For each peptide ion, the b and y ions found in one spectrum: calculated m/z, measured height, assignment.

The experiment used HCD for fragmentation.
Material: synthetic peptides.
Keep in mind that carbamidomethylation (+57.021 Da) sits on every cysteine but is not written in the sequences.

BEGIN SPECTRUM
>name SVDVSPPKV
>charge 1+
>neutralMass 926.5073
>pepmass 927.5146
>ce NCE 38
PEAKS
187.108,25 "b2"
246.181,14 "y2"
302.135,42 "b3"
343.234,48 "y3"
401.203,3 "b4"
440.287,100 "y4"
488.235,2 "b5"
527.319,7 "y5"
END SPECTRUM

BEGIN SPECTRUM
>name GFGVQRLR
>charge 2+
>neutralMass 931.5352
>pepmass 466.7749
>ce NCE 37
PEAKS
175.119,100 "y1"
205.097,66 "b2"
262.119,77 "b3"
286.685,5 "y4(2+)"
288.203,32 "y2"
336.219,9 "y5(2+)"
361.187,7 "b4"
364.730,30 "y6(2+)"
438.264,25 "y7(2+)"
444.304,5 "y3"
572.363,34 "y4"
645.347,43 "b6"
671.431,5 "y5"
728.453,32 "y6"
758.431,9 "b7"
END SPECTRUM

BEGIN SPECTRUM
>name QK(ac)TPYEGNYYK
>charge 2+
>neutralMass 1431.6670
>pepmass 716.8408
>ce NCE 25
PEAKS
147.113,5 "y1"
299.171,27 "b2"
310.176,7 "y2"
400.219,20 "b3"
473.239,4 "y3"
517.235,38 "y8(2+)"
567.759,16 "y9(2+)"
587.282,4 "y4"
644.304,17 "y5"
652.812,1 "y10(2+)"
773.346,12 "y6"
936.410,7 "y7"
1033.463,100 "y8"
1134.510,49 "y9"
END SPECTRUM

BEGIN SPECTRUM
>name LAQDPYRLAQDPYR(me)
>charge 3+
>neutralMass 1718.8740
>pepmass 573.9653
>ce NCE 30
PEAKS
185.128,12 "b2"
189.135,4 "y1"
225.129,2 "y3(2+)"
313.187,3 "b3"
422.719,2 "b7(2+)"
428.214,3 "b4"
449.251,52 "y3"
516.783,2 "y8(2+)"
564.278,5 "y4"
598.315,3 "y9(2+)"
646.841,100 "y10(2+)"
692.336,5 "y5"
704.354,30 "y11(2+)"
763.373,2 "y6"
768.384,48 "y12(2+)"
803.902,39 "y13(2+)"
844.431,18 "b7"
876.457,2 "y7"
END SPECTRUM

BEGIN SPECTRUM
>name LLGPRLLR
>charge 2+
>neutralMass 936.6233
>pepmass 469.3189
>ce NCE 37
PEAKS
175.119,100 "y1"
227.175,29 "b2"
284.197,7 "b3"
288.203,12 "y2"
327.724,12 "y5(2+)"
356.235,25 "y6(2+)"
401.287,19 "y3"
412.777,27 "y7(2+)"
537.351,19 "b5"
650.435,20 "b6"
711.462,14 "y6"
763.519,17 "b7"
824.547,3 "y7"
END SPECTRUM

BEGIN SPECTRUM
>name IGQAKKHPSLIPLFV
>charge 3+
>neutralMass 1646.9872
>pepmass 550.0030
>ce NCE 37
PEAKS
118.086,57 "y1"
171.113,6 "b2"
265.155,64 "y2"
299.171,19 "b3"
370.208,9 "b4"
430.759,3 "b8(2+)"
474.275,11 "b9(2+)"
475.292,2 "y4"
498.303,3 "b5"
530.817,49 "b10(2+)"
587.359,100 "b11(2+)"
626.398,4 "b6"
635.885,56 "b12(2+)"
692.427,30 "b13(2+)"
763.457,3 "b7"
765.961,3 "b14(2+)"
860.510,5 "b8"
947.542,2 "b9"
1060.626,6 "b10"
1173.710,12 "b11"
END SPECTRUM